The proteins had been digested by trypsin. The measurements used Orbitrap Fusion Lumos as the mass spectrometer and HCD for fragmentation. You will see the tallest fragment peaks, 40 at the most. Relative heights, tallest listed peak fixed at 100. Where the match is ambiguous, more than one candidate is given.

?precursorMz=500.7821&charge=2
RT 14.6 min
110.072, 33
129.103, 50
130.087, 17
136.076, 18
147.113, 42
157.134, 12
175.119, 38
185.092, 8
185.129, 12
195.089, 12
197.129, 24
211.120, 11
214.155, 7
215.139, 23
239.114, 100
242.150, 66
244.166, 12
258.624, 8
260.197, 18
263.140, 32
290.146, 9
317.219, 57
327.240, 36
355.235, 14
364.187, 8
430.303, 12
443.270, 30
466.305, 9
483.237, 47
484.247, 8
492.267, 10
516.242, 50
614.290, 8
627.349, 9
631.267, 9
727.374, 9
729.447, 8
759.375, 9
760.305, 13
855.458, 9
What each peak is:
175.12: y1
443.27: y7^2
614.29: b5
727.37: b6
364.19: b6^2
492.27: precursor-NH3^2
First choice: DRDQVLVR (0.70); else KIQNDAGVR (0.05)
More than one peptide fits the precursor and some of the fragments.
Precursor neutral mass: 999.550 Da